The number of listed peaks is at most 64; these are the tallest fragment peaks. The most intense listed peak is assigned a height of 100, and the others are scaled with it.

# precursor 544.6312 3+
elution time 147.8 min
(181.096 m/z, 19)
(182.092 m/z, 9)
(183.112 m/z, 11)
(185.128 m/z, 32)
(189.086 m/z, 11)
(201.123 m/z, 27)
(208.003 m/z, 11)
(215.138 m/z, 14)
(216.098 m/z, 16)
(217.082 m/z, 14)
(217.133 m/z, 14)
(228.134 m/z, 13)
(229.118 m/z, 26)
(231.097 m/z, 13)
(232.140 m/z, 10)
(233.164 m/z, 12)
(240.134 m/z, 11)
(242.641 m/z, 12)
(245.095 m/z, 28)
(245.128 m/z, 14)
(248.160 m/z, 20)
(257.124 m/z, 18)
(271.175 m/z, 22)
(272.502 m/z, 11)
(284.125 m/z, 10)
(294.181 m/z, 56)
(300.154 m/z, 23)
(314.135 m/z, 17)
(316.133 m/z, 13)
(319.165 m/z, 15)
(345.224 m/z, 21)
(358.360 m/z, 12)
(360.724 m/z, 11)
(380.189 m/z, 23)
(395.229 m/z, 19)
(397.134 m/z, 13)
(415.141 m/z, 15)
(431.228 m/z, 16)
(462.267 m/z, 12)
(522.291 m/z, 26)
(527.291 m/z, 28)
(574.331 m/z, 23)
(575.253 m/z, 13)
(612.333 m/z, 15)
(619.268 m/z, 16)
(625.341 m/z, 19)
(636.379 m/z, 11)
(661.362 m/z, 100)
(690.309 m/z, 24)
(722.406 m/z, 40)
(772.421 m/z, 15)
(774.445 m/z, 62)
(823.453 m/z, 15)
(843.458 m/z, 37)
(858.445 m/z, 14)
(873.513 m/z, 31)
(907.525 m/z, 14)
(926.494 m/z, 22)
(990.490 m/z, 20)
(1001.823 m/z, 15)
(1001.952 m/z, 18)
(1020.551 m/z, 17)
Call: ALDLAQM(ox)VLSTQLGR [99%]
Modifications: oxidation on M7 | Mass error: +0.3 ppm | Explained intensity: 30% | Backbone bonds with an ion: 9 of 14 | Protein: FusA/NodT family protein (CT0376, Q8KFF1) | Organism: Chlorobaculum tepidum | Observed mass: 1630.872 Da
Annotation:
185.128	b2
232.140	y2
300.154	b3
345.224	y3
395.229	b4-H2O
574.331	y5
612.333	b6
661.362	y6
774.445	y7
858.445	b8
873.513	y8
907.525	b9-CH4SO
1020.551	y9

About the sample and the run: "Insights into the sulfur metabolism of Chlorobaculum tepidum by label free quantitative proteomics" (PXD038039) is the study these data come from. The sample comes from Chlorobaculum tepidum TLS. Experimental condition: material: whole cell lysate; time: 40 hours post incubation. The peptides result from digestion with trypsin. The experiment used HCD for fragmentation.